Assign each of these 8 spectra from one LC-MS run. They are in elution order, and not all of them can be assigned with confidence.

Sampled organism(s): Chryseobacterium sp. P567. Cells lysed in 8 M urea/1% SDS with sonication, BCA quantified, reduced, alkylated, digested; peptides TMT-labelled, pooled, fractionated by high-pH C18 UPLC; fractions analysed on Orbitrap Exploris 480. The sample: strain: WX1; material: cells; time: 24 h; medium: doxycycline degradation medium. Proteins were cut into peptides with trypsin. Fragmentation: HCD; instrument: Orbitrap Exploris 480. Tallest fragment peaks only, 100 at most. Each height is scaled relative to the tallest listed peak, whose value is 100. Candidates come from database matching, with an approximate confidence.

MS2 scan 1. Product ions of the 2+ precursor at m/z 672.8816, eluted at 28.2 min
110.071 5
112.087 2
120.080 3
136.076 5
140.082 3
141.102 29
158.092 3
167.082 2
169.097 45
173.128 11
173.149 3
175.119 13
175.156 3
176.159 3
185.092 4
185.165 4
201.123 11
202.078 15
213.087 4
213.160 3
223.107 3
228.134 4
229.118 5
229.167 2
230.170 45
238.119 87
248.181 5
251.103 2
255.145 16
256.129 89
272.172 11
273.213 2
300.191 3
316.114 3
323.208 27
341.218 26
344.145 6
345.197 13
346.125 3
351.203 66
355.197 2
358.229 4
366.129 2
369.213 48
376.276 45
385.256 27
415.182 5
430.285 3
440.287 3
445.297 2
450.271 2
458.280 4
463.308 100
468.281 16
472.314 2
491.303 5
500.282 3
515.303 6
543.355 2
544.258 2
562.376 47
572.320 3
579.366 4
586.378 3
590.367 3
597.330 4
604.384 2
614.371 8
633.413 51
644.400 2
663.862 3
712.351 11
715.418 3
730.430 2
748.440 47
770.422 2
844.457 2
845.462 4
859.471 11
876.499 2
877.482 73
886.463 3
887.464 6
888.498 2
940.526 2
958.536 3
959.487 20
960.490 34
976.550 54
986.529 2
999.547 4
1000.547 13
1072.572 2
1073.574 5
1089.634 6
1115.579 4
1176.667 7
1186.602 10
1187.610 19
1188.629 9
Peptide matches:
  [+229.1629]-DLGVTEDIPR picked at isotope +1 (0.90)
Matched intensity: 19% | Order taken from the database: none
Fragment ions:
- y1, 175.12
- y2, 272.17
- y3, 385.26
- y4, 500.28
- y8, 886.46
- y9, 999.55
- b1, 345.20
- b2, 458.28
- b3, 515.30
- b4, 614.37
- b5, 715.42
- b6, 844.46
- b7, 959.49
- b8, 1072.57
- y1-NH3, 158.09
- y2-NH3, 255.15
- a2, 430.29
- a4, 586.38
- parent-NH3^2, 663.86
- imm. R-NH3, 112.09
- intact tag, 230.17
- b6 13C, 845.46
- y8 13C, 887.46
- b7 13C, 960.49
- y9 13C, 1000.55
- b8 13C, 1073.57

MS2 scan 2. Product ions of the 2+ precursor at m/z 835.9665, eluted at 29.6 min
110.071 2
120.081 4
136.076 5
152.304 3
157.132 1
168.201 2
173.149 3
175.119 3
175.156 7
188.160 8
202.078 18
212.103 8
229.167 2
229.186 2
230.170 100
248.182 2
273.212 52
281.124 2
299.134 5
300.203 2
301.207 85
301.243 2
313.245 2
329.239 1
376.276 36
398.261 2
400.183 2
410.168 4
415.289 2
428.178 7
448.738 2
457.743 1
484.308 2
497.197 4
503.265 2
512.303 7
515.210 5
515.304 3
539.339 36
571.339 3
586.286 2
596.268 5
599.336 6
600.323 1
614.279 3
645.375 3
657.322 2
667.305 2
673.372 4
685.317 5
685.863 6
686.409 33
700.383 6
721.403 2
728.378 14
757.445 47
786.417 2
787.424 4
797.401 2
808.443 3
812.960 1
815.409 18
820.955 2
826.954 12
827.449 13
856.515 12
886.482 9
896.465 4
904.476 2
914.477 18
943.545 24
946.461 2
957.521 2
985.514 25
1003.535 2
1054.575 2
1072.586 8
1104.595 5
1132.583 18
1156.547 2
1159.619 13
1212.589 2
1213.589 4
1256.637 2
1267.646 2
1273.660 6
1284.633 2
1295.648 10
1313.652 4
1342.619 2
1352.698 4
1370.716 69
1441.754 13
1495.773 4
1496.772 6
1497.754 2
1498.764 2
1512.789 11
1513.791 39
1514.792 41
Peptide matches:
  [+229.1629]-APNSESVAFYK[+229.1629] (0.90)
Mass error: +6.2 ppm | Matched intensity: 75% | Order taken from the database: none
Fragment ions:
- y1, 376.28
- y2, 539.34
- y3, 686.41
- y4, 757.45
- y5, 856.52
- y6, 943.55
- y7, 1072.59
- y8, 1159.62
- y9, 1273.66
- y10, 1370.72
- y10^2, 685.86
- b1, 301.21
- b2, 398.26
- b3, 512.30
- b4, 599.34
- b5, 728.38
- b6, 815.41
- b7, 914.48
- b8, 985.51
- b9, 1132.58
- b10, 1295.65
- y7-H2O, 1054.58
- y9-NH3, 1256.64
- y10-H2O, 1352.70
- b6-H2O, 797.40
- b7-H2O, 896.47
- a1, 273.21
- a3, 484.31
- a4, 571.34
- a5, 700.38
- a7, 886.48
- a8, 957.52
- a9, 1104.60
- a10, 1267.65
- parent-H2O^2, 826.95
- parent-NH3^2, 827.45
- int PN, 212.10
- int PNS-H2O, 281.12
- int PNS, 299.13
- int PNSE, 428.18
- int PNSES, 515.21
- int PNSESV, 614.28
- imm. F, 120.08
- imm. Y, 136.08
- intact tag, 230.17

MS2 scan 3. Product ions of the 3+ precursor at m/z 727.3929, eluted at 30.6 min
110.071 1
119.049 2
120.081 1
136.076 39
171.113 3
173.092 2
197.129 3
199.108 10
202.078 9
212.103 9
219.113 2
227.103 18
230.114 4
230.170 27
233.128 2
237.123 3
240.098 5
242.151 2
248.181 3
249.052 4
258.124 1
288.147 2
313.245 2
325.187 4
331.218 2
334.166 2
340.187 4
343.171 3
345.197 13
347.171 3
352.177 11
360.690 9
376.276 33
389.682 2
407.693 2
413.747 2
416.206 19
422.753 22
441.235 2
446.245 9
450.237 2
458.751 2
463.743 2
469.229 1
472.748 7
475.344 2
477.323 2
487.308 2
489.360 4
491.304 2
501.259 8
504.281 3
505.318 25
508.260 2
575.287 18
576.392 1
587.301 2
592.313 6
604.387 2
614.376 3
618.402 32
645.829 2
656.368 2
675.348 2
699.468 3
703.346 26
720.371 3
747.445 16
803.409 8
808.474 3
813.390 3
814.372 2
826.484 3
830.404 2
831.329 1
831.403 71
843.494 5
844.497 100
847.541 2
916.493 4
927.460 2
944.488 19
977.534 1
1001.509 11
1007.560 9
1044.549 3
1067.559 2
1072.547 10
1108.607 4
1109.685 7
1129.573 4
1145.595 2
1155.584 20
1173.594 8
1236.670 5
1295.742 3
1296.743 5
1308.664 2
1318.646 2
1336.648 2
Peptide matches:
  [+229.1629]-TDEQQIGATYPELEK[+229.1629] (0.90)
Mass error: +7.1 ppm | Matched intensity: 75% | Order taken from the database: none
Fragment ions:
- y1, 376.28
- y2, 505.32
- y3, 618.40
- y4, 747.45
- y5, 844.50
- y5^2, 422.75
- y6, 1007.56
- y6^2, 504.28
- y7, 1108.61
- y9, 1236.67
- b1, 331.22
- b2, 446.25
- b3, 575.29
- b4, 703.35
- b5, 831.40
- b6, 944.49
- b7, 1001.51
- b8, 1072.55
- b9, 1173.59
- b10, 1336.65
- y2-H2O, 487.31
- y5-H2O, 826.48
- y5-H2O^2, 413.75
- b5-H2O, 813.39
- b5-NH3, 814.37
- b6-NH3, 927.46
- b9-H2O, 1155.58
- b10-H2O, 1318.65
- a4, 675.35
- a5, 803.41
- a6, 916.49
- a8, 1044.55
- a9, 1145.60
- a10, 1308.66
- int IG, 171.11
- int AT, 173.09
- int PE-CO, 199.11
- int GAT-H2O, 212.10
- int PE, 227.10
- int GAT, 230.11
- int QI, 242.15
- int PEL, 340.19
- int PELE, 469.23
- imm. Y, 136.08
- intact tag, 230.17

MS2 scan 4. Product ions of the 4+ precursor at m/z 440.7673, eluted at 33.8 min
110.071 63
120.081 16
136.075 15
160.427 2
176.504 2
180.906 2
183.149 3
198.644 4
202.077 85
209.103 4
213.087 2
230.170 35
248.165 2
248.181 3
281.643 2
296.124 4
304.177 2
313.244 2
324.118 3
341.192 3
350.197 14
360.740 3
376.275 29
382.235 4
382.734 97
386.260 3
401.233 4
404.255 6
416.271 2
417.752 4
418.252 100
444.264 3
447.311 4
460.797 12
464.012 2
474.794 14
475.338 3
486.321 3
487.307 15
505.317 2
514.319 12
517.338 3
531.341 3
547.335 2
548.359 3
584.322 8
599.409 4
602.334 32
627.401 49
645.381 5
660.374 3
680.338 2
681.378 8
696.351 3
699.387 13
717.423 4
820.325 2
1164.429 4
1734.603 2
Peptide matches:
  [+229.1629]-GGGLIHAIIPD[-18.0106]EK[+229.1629] (0.60)
  [+229.1629]-GGGLIHAIIPDE[-18.0106]K[+229.1629] (0.25)
Fragment ions (first sequence):
- y1, 376.28
- y2, 505.32
- y3, 602.33
- y4, 699.39
- y4^2, 350.20
- b3, 401.23
- b4, 514.32
- b5, 627.40
- b6^2, 382.73
- b7^2, 418.25
- b8^2, 474.79
- b9^2, 531.34
- y2-H2O, 487.31
- y3-H2O, 584.32
- y4-H2O, 681.38
- y4-H2O^2, 341.19
- a4, 486.32
- a5, 599.41
- int HA, 209.10
- int PD[-18.0106]E, 324.12
- imm. H, 110.07
- intact tag, 230.17

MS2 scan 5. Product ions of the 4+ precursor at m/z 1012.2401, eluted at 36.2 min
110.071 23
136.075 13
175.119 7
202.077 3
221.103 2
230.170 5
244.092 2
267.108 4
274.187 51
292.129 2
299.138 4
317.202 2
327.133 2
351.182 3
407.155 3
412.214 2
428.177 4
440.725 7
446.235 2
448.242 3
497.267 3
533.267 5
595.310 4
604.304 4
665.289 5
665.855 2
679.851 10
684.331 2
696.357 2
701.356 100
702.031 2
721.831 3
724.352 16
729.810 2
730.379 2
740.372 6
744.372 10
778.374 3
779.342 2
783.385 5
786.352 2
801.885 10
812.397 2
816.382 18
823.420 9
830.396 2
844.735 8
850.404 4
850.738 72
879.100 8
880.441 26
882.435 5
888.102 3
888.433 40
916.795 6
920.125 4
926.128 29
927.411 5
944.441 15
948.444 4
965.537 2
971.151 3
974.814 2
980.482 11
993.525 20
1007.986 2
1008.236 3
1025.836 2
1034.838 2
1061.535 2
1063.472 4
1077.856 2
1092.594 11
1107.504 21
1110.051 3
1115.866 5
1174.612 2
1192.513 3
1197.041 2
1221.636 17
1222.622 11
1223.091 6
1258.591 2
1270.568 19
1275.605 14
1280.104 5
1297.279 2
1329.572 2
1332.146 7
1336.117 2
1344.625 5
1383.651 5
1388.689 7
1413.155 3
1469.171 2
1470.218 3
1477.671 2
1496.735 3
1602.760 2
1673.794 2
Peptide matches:
  [+229.1629]-SM[+15.9949]FEVGLVEHED[+14.0157]GGK[+229.1629]DESDIIYYQDPASGDVR (0.25)
  [+229.1629]-SM[+15.9949]FEVGLVEHEDGGK[+229.1629]D[+14.0157]ESDIIYYQDPASGDVR (0.25)
  [+229.1629]-SM[+15.9949]FEVGLVEHE[+14.0157]DGGK[+229.1629]DESDIIYYQDPASGDVR (0.10)
  [+229.1629]-SMFE[+14.0157]VGLVEH[+15.9949]EDGGK[+229.1629]DESDIIYYQDPASGDVR (0.10)
Fragment ions (first sequence):
- y1, 175.12
- y2, 274.19
- y4, 446.24
- y5, 533.27
- y6, 604.30
- y7, 701.36
- y7^2, 351.18
- y8, 816.38
- y9, 944.44
- y10, 1107.50
- y11, 1270.57
- y12, 1383.65
- y13, 1496.74
- b1, 317.20
- b15^3, 702.03
- b16^2, 1110.05
- b16^3, 740.37
- b17^3, 783.39
- b18^3, 812.40
- b19^2, 1275.61
- b19^3, 850.74
- b20^2, 1332.15
- b20^3, 888.43
- b21^2, 1388.69
- b21^3, 926.13
- b22^2, 1470.22
- b22^3, 980.48
- b23^3, 1034.84
- b25^3, 1115.87
- y7-NH3, 684.33
- y9-NH3, 927.41
- parent-NH3^4, 1007.99
- int QD, 244.09
- int EH, 267.11
- int YQ, 292.13
- int YY-CO, 299.14
- int YY, 327.13
- int YQD, 407.16
- int PASGD, 428.18
- imm. H, 110.07
- imm. Y, 136.08
- intact tag, 230.17
- parent-NH3^4 13C, 1008.24

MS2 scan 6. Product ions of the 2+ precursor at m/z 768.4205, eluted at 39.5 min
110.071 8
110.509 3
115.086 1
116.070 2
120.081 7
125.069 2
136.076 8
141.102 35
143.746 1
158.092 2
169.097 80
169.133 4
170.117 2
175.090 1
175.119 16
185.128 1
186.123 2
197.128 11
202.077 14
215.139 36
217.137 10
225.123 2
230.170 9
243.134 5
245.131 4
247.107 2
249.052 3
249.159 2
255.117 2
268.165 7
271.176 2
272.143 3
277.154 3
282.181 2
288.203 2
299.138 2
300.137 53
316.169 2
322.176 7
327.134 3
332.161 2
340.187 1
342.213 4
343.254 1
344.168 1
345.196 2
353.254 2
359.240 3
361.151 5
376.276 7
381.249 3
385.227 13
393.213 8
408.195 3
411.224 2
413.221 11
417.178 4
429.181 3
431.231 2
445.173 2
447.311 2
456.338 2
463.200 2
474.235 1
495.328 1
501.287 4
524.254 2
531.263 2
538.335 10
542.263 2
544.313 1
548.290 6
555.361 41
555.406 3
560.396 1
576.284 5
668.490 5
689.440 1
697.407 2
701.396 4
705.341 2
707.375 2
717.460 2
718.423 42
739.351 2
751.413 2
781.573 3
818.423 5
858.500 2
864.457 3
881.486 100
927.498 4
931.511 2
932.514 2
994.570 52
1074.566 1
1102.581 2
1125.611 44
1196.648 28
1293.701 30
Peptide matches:
  EIPAMIYYPVALR (0.99)
Mass error: +3.0 ppm | Matched intensity: 81% | Order taken from the database: E1-I2, P9-V10
Fragment ions:
- y1, 175.12
- y2, 288.20
- y3, 359.24
- y5, 555.36
- y6, 718.42
- y7, 881.49
- y8, 994.57
- y9, 1125.61
- y10, 1196.65
- y11, 1293.70
- b2, 243.13
- b3, 340.19
- b4, 411.22
- b5, 542.26
- y1-NH3, 158.09
- y2-NH3, 271.18
- y3-NH3, 342.21
- y5-NH3, 538.34
- y6-NH3, 701.40
- y7-NH3, 864.46
- b2-H2O, 225.12
- b3-H2O, 322.18
- b4-H2O, 393.21
- b5-H2O, 524.25
- a2, 215.14
- int PA-CO, 141.10
- int PA, 169.10
- int PV-CO, 169.13
- int AL, 185.13
- int PV, 197.13
- int MI-CO, 217.14
- int MI, 245.13
- int IY-CO, 249.16
- int PVA, 268.17
- int IY, 277.15
- int IPA, 282.18
- int YY-CO, 299.14
- int PAM, 300.14
- int AMI, 316.17
- int YY, 327.13
- int PVAL, 381.25
- int MIY, 408.20
- int IPAM, 413.22
- int YPVA, 431.23
- int PAMIY, 576.28
- int PAMIYY, 739.35
- imm. Y, 136.08

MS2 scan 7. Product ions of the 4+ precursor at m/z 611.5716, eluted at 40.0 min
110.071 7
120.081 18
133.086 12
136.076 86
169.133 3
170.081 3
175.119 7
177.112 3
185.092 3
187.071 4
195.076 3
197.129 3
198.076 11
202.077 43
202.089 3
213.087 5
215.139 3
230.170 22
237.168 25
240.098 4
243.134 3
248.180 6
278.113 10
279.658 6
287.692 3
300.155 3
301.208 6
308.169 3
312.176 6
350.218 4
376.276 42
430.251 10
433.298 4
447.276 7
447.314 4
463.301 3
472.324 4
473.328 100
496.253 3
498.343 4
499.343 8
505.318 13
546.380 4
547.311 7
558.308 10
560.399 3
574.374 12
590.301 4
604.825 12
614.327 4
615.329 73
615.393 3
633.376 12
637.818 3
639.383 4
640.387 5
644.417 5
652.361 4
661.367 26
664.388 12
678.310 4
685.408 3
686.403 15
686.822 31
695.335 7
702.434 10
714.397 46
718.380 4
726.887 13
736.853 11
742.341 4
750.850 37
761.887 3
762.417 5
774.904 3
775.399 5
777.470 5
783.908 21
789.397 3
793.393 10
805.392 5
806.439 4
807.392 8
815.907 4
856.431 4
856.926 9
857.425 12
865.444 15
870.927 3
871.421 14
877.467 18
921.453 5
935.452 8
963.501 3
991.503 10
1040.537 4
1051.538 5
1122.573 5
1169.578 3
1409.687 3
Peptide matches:
  [+229.1629]-AEQGVYNMLDQLQQTPK[+229.1629] with a sodium ion in place of a proton (+21.982 Da); the site is not settled (0.90)
Fragment ions:
- y1, 376.28
- y2, 473.33
- y2^2, 237.17
- y3, 574.37
- y3^2, 287.69
- y4, 702.43
- y8^2, 604.83
- y9^2, 661.37
- y10^2, 726.89
- y11^2, 783.91
- y12^2, 865.44
- b1, 301.21
- b2, 430.25
- b3, 558.31
- b4, 615.33
- b5, 714.40
- b6, 877.47
- b7, 991.50
- y4-NH3, 685.41
- y9-H2O^2, 652.36
- y10-NH3^2, 718.38
- y11-H2O^2, 774.90
- y11-NH3^2, 775.40
- y12-H2O^2, 856.43
- y12-NH3^2, 856.93
- a5, 686.40
- int YN, 278.11
- imm. Y, 136.08
- intact tag, 230.17
- y12-NH3^2 13C, 857.43

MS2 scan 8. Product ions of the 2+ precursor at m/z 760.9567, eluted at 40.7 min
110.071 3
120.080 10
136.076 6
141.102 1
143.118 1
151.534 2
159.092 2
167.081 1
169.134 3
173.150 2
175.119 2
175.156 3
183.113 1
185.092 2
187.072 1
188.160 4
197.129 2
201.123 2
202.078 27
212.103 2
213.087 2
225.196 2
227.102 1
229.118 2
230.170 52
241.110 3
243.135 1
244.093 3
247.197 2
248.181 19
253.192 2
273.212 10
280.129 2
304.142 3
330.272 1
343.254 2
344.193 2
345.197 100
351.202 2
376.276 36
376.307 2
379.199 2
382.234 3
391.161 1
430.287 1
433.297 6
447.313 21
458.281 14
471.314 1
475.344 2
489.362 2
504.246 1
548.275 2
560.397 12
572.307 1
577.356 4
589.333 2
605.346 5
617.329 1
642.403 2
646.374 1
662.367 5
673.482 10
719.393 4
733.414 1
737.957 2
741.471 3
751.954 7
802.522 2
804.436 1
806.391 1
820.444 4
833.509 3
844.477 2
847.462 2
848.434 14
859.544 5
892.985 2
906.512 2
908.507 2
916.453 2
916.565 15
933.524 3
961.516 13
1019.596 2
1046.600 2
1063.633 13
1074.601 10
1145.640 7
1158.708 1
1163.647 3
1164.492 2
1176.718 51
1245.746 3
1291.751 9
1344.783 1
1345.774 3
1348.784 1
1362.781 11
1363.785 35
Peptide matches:
  [+229.1629]-N[+0.9840]LFGGELLAK[+229.1629] (0.99)
Mass error: -1.8 ppm | Matched intensity: 64% | Order taken from the database: none
Fragment ions:
- y1, 376.28
- y2, 447.31
- y3, 560.40
- y4, 673.48
- y5, 802.52
- y6, 859.54
- y7, 916.57
- y8, 1063.63
- y9, 1176.72
- b1, 345.20
- b2, 458.28
- b3, 605.35
- b4, 662.37
- b5, 719.39
- b6, 848.43
- b7, 961.52
- b8, 1074.60
- b9, 1145.64
- y8-NH3, 1046.60
- y9-H2O, 1158.71
- a2, 430.29
- a3, 577.36
- a6, 820.44
- a7, 933.52
- parent-H2O^2, 751.95
- int GE, 187.07
- int EL, 243.14
- int GGE, 244.09
- int FGGE, 391.16
- imm. F, 120.08
- intact tag, 230.17